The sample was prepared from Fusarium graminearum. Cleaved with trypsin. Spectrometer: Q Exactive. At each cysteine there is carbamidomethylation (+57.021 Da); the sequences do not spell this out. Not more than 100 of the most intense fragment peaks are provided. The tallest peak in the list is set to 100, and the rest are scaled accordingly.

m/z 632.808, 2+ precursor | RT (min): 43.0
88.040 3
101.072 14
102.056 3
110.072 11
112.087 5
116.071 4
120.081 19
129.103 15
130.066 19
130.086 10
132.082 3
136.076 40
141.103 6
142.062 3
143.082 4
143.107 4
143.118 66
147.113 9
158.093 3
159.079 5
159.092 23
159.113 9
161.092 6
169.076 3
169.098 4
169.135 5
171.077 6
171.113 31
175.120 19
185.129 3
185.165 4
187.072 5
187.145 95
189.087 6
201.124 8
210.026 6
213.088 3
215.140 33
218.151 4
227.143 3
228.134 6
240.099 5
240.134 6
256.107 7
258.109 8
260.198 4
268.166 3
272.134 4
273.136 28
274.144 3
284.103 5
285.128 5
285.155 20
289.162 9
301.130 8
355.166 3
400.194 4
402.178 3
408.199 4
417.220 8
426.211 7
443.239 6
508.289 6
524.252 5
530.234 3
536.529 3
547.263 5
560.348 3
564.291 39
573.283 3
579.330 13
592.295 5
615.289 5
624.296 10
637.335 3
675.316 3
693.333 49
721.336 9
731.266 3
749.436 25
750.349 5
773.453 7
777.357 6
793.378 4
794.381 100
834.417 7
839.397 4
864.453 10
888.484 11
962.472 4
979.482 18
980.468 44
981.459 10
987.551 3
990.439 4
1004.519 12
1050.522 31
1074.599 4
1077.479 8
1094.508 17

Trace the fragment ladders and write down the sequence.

In neutral form, the 2+ precursor at m/z 632.808 has a mass of 1263.601 Da.

Starting from water plus a proton (19.018), the y series reads from the C-terminus:
y1 175.120: +156.102 = R
y2 289.162: +114.042 = N
y3 417.220: +128.058 = Q
y4 564.291: +147.071 = F
y5 693.333: +129.042 = E
y6 794.381: +101.048 = T
y7 980.468: +186.087 = W
y8 1094.508: +114.040 = N
Delta mass, final y ion to intact peptide (MH+): 170.10 = a gap consistent with A + V, or G + L/I

Start at 1.007 (a proton) and follow the b series from the N-terminus:
b2 171.113: +170.106 = a gap consistent with A + V, or G + L/I
b3 285.155: +114.042 = N

So far the sequence reads <170.106>NWTEFQNR, with masses in place of the unread parts.

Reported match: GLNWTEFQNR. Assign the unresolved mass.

- GL: calculated 170.106, observed 170.106
The peptide's calculated mass is 1263.600 Da.

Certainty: 0.99
Peak annotations: y1 (175.120), y2 (289.162), y3 (417.220), y4 (564.291), y5 (693.333), y6 (794.381), y7 (980.468), y8 (1094.508), b2 (171.113), b3 (285.155), y1-17 (158.093), y2-17 (272.134), y3-17 (400.194), y4-17 (547.263), y5-18 (675.316), y6-17 (777.357), y8-17 (1077.479), a2 (143.118), p-17(2+) (624.296), LN internal (228.134), NW-28 internal (273.136), NW internal (301.130), NWT internal (402.178), imm Q (101.072), imm E (102.056), imm R-17 (112.087), imm F (120.081), imm W (159.092)